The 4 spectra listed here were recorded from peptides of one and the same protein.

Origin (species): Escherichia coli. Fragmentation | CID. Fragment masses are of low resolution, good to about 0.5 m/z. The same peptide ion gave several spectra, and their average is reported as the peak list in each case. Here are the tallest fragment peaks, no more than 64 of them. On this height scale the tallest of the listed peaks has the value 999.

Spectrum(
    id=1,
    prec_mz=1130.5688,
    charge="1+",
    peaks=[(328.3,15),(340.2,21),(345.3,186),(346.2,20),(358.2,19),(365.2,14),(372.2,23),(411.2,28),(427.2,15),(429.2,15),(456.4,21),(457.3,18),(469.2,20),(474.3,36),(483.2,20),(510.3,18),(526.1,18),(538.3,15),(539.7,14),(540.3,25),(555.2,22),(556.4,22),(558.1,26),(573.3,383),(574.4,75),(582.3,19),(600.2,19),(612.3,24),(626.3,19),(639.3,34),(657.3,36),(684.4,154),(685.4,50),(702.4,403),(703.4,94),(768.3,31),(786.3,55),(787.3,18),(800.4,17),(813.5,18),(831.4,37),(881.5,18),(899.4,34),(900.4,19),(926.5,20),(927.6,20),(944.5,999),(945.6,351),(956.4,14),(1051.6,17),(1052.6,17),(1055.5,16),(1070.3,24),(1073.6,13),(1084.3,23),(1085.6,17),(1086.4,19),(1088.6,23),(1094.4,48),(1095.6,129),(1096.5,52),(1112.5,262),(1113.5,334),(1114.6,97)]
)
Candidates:
1) GEIEEVELGR (99%)
Ion assignments:
| m/z | ion |
|---|---|
| 345.3 | y3 |
| 573.3 | y5 |
| 574.4 | y5 isotope |
| 639.3 | b6-H2O |
| 684.4 | y6-H2O |
| 685.4 | y6-H2O isotope |
| 702.4 | y6 |
| 703.4 | y6 isotope |
| 768.3 | b7-H2O |
| 831.4 | y7 |
| 944.5 | y8 |
| 945.6 | y8 isotope |
| 1112.5 | parent-H2O |
| 1113.5 | parent-NH3 |

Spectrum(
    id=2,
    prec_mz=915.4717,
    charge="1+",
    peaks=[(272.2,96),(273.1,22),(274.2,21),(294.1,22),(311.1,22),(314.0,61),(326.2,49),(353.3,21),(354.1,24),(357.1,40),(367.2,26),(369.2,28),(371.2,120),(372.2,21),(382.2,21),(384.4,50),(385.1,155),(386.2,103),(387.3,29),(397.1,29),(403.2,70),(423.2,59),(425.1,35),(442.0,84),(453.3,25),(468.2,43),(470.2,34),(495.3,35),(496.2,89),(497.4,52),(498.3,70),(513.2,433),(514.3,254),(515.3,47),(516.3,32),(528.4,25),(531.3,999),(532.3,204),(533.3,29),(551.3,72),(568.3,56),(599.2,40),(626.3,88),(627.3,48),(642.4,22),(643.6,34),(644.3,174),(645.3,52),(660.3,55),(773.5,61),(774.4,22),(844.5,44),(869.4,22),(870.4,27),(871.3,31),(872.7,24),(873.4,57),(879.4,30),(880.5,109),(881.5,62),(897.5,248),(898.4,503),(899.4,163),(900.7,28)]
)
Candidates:
1) AALEQMPR (99%)
Ion assignments:
| m/z | ion |
|---|---|
| 272.2 | y2 |
| 385.1 | y3-H2O or b4 |
| 513.2 | b5 |
| 531.3 | y4 |
| 532.3 | y4 isotope |
| 626.3 | b6-H2O |
| 644.3 | b6 |
| 645.3 | b6 isotope |
| 897.5 | parent-H2O |
| 898.4 | parent-NH3 |

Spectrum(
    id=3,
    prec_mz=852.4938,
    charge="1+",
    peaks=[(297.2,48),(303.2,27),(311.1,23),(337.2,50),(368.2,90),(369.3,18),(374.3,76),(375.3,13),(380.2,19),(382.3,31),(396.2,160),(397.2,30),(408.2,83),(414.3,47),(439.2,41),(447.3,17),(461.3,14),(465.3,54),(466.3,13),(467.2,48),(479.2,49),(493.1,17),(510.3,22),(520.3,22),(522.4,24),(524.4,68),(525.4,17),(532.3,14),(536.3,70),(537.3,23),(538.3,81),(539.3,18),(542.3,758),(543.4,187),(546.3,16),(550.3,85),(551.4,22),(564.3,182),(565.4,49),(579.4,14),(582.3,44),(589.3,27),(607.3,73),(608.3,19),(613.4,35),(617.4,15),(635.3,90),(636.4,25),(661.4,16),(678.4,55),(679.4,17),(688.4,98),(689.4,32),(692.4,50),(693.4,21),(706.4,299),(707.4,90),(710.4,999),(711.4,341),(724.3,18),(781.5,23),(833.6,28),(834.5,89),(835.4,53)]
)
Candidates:
1) AAPAPAAGVK (99%)
Ion assignments:
| m/z | ion |
|---|---|
| 408.2 | b5 |
| 542.3 | y6 |
| 543.4 | y6 isotope |
| 550.3 | b7 |
| 551.4 | b7 isotope |
| 589.3 | b8-H2O |
| 688.4 | b9-H2O |
| 689.4 | b9-H2O isotope |
| 706.4 | b9 |
| 707.4 | b9 isotope |
| 710.4 | y8 |
| 711.4 | y8 isotope |
| 834.5 | parent-H2O |

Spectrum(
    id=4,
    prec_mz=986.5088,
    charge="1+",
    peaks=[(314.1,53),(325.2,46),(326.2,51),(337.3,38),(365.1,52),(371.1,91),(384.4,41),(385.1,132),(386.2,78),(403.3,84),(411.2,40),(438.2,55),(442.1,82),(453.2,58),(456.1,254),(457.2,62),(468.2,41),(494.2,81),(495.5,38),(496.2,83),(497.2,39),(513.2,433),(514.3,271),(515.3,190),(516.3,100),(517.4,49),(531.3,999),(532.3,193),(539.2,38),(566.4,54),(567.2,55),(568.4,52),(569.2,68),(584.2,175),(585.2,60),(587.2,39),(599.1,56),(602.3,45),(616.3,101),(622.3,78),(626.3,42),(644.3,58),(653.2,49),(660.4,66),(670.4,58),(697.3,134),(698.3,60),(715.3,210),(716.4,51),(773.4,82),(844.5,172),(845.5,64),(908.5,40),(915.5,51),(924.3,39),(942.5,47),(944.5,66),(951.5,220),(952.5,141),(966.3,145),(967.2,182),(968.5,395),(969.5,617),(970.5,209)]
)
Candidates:
1) AAALEQMPR (99%)
Ion assignments:
| m/z | ion |
|---|---|
| 385.1 | y3-H2O |
| 403.3 | y3 |
| 456.1 | b5 |
| 457.2 | b5 isotope |
| 513.2 | y4-H2O |
| 531.3 | y4 |
| 532.3 | y4 isotope |
| 584.2 | b6 |
| 585.2 | b6 isotope |
| 697.3 | b7-H2O |
| 698.3 | b7-H2O isotope |
| 715.3 | b7 |
| 716.4 | b7 isotope |
| 773.4 | y6 |
| 844.5 | y7 |
| 845.5 | y7 isotope |
| 968.5 | parent-H2O |
| 969.5 | parent-NH3 |

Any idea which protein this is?
Dihydrolipoyllysine-residue acetyltransferase component of pyruvate dehydrogenase complex (aceF, P06959).

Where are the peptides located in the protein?
AAPAPAAGVK (198-207), GEIEEVELGR (398-407), AAALEQMPR (468-476), AALEQMPR (469-476).

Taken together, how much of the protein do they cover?
5%, that is 29 of 630 residues.